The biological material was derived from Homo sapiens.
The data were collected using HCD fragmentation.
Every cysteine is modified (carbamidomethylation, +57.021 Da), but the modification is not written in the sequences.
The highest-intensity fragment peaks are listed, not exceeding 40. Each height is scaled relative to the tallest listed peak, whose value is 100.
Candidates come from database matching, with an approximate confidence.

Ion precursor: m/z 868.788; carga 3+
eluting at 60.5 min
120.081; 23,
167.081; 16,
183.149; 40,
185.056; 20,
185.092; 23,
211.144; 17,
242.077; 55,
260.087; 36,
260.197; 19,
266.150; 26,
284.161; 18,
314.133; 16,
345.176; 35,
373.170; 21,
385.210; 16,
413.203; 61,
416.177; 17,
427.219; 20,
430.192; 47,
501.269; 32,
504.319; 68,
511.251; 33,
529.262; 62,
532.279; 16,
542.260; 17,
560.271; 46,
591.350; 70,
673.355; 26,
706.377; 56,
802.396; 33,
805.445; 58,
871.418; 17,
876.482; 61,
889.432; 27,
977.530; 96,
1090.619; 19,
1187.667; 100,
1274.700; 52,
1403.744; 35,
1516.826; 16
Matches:
* DSGIGVPSVEFLESPITAVDSPFLK: firm
Modified residues: none
Matched intensity: 90%
Backbone bonds with an ion: 16 of 24
Source protein: Protein FAM221A (FAM221A, A4D161)
Taxon: Homo sapiens
Precursor neutral mass: 2603.342 Da
Order not shown by the fragments: D1-G3, P7-F11, P22-F23, L24-K25
Fragment assignments: 120.081 (imm. F) | 167.081 (PS-H2O internal) | 183.149 (PI-CO internal) | 185.056 (b2-H2O) | 185.092 (PS internal) | 211.144 (PI internal) | 242.077 (b3-H2O) | 260.087 (b3) | 260.197 (y2) | 266.150 (VPS-H2O internal) | 284.161 (VPS internal) | 314.133 (ESP internal) | 345.176 (y6-NH3++) | 373.170 (b4) | 413.203 (PSVE internal) | 427.219 (LESP internal) | 430.192 (b5) | 501.269 (a6) | 504.319 (y4) | 511.251 (b6-H2O) | 529.262 (b6) | 560.271 (PSVEF internal) | 591.350 (y5) | 673.355 (PSVEFL internal) | 706.377 (y6) | 805.445 (y7) | 876.482 (y8) | 977.530 (y9) | 1090.619 (y10) | 1187.667 (y11) | 1274.700 (y12) | 1403.744 (y13) | 1516.826 (y14)